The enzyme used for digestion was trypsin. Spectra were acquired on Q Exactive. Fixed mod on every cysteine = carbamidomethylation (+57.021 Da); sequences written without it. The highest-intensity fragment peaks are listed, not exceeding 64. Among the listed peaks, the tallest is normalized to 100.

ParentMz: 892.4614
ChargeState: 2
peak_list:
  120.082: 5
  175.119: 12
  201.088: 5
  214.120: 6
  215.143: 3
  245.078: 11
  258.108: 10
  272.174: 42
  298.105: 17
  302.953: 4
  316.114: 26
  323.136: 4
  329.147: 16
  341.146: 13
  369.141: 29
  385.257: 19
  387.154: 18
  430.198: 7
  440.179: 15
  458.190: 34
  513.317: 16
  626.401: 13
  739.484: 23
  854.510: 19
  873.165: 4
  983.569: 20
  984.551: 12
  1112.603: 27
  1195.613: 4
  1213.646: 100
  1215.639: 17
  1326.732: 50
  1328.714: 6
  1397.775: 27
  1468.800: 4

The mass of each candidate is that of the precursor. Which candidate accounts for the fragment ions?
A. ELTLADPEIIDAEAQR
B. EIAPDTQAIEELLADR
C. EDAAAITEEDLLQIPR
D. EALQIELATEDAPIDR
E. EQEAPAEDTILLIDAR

Candidate C. b and y ions that find a matching peak: 1 for A, 1 for B, 17 for C, 2 for D and 6 for E.

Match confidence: 99%
Fragment matches:
  175.119 y(1)
  214.120 AAA internal
  245.078 b(2)
  258.108 DAA internal
  272.174 y(2)
  298.105 b(3)-H2O
  316.114 b(3)
  329.147 DAAA internal
  369.141 b(4)-H2O
  385.257 y(3)
  387.154 b(4)
  430.198 a(5)
  440.179 b(5)-H2O
  458.190 b(5)
  513.317 y(4)
  626.401 y(5)
  739.484 y(6)
  854.510 y(7)
  983.569 y(8)
  1112.603 y(9)
  1195.613 y(10)-H2O
  1213.646 y(10)
  1326.732 y(11)
  1397.775 y(12)
  1468.800 y(13)